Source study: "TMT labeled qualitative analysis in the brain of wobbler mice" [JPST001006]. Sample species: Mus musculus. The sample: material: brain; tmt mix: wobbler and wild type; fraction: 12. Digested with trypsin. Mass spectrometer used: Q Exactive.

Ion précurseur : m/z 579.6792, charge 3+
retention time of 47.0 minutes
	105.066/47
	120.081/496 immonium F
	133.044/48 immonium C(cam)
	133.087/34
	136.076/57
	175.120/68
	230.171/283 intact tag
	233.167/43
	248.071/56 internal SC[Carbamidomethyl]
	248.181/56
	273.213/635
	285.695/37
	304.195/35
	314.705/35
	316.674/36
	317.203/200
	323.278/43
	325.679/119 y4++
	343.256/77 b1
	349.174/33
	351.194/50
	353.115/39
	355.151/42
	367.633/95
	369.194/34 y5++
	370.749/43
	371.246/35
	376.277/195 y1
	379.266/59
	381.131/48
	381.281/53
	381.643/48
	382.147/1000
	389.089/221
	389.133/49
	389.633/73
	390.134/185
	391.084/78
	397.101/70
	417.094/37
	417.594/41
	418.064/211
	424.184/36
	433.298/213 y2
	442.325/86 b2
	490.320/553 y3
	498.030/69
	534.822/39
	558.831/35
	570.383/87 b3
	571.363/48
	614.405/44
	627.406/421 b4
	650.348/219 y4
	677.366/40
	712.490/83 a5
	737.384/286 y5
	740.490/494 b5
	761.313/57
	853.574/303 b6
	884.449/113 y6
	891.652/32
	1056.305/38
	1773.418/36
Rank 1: [TMT6plex]-LVQGILFSC[Carbamidomethyl]GGK[TMT6plex] 0.99
Precursor mass error: +5.6 ppm
Measured neutral mass: 1736.016 Da